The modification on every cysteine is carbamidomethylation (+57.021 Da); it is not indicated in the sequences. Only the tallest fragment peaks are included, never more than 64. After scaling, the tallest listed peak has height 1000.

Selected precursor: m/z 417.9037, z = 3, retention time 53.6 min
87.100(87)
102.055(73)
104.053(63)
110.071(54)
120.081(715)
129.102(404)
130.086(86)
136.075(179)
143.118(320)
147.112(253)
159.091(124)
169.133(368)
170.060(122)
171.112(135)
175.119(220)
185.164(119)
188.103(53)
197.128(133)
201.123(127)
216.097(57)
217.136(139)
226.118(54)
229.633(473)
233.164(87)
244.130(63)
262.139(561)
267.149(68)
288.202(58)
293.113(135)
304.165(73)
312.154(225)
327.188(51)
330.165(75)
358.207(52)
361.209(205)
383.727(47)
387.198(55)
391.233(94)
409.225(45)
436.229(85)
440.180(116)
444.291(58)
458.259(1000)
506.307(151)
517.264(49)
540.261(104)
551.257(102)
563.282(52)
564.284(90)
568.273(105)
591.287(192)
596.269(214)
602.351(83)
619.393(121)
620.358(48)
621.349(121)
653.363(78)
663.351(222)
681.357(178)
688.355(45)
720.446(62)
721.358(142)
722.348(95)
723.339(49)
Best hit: IKYEFLPVDK (0.99)
Theoretical neutral mass: 1250.6911 Da; Matched intensity: 57%; Cleavages seen: 5 of 9; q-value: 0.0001; Protein: CUB domain-containing protein (100123346, A0A7M7G9Y2); Protein positions: 176-185; Protein's organism: Nasonia vitripennis; Neutral mass: 1250.689 Da
Peak annotations: 102.055 (immonium E), 120.081 (immonium F), 129.102 (y1-H2O), 130.086 (y1-NH3), 136.075 (immonium Y), 147.112 (y1), 169.133 (int. PV-CO), 197.128 (int. PV), 229.633 (y4²⁺), 244.130 (y2-H2O), 262.139 (y2), 293.113 (int. YE), 312.154 (int. PVD), 361.209 (y3), 440.180 (int. YEF), 458.259 (y4), 517.264 (b4-NH3), 568.273 (int. KYEF), 653.363 (a5), 663.351 (b5-H2O), 681.357 (b5)

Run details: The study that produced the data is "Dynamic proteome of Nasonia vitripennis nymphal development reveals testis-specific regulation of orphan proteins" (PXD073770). The sample under study is from Nasonia vitripennis. The digestion used trypsin. Instrument | Q Exactive HF.